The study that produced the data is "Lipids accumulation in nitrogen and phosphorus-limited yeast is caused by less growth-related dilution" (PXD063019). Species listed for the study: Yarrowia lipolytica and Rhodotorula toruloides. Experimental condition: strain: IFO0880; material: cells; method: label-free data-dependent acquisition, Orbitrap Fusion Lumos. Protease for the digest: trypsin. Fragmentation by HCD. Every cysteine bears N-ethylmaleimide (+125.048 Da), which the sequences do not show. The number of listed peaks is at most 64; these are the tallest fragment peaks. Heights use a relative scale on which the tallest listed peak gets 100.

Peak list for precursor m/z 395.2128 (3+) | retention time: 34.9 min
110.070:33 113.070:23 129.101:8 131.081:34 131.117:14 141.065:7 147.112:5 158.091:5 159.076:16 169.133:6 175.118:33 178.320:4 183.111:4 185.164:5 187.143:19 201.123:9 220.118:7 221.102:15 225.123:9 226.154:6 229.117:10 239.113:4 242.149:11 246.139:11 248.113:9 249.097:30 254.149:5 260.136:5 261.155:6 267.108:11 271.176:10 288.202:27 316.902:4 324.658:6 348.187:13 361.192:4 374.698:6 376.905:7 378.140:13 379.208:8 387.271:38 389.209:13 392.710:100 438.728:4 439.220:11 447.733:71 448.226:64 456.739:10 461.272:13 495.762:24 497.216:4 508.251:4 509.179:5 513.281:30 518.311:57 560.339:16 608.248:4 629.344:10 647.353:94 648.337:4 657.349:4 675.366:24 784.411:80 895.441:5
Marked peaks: y6(2+) at 392.71; y5 at 647.35; y6 at 784.41; y7-18(2+) at 447.73; y7-17(2+) at 448.23; y4 at 518.31; y3 at 387.27; a2 at 131.08; immonium H at 110.07; y1 at 175.12; y8(2+) at 513.28; int. HE-18 at 249.10; y2 at 288.20; b2 at 159.08; parent-18(3+) at 389.21; int. HE at 267.11; int. LQ at 242.15; y7(2+) at 456.74; y5-18 at 629.34; y2-17 at 271.18; int. LQH at 379.21; b2-18 at 141.07; b6-18(2+) at 324.66; y7-17 at 895.44; y1-17 at 158.09; b3-18 at 254.15; b5-18(2+) at 260.14; int. HEMV at 497.22; int. HE-28 at 239.11; int. LQHE at 508.25
Best match: GTLQHEMVIR 0.99
Formula: C50H86N16O15S
Calculated mass: 1182.6179 Da
Precursor error: -1.1 ppm
Bond coverage: 8 of 9
Precursor neutral mass: 1182.617 Da
Order not shown by the fragments: G1-T2
Apparently also in the isolation window: IDVLSNK (2+), giving y1 at 147.11; b2 at 229.12; y2 at 261.16; y3 at 348.19; y4 at 461.27; y5 at 560.34; y6 at 675.37